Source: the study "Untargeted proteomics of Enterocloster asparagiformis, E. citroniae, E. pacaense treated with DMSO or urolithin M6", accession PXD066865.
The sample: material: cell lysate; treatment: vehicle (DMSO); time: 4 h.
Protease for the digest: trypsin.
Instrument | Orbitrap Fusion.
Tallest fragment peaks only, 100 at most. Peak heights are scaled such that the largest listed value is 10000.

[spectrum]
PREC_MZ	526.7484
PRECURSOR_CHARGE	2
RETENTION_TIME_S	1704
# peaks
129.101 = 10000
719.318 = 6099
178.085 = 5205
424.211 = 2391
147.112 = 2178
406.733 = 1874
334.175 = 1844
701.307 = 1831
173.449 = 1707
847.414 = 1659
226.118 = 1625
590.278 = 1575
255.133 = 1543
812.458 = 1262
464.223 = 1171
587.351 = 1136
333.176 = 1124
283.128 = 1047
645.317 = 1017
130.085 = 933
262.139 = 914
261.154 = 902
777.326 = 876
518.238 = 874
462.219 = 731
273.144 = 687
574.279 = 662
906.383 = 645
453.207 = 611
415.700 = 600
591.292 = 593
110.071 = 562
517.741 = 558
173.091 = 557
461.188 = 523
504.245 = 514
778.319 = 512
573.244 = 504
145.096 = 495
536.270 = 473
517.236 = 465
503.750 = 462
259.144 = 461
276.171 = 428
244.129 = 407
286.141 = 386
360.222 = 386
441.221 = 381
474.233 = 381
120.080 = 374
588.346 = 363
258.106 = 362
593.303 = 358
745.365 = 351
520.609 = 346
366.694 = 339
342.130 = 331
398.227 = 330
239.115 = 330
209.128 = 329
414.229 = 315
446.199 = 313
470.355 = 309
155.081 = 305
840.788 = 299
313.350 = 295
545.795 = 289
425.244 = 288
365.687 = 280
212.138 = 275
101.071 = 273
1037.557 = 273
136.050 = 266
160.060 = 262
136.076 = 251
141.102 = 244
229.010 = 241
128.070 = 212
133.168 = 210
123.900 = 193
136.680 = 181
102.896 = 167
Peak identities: no ion series assigned
Assignment: none found
Measured neutral mass: 1051.482 Da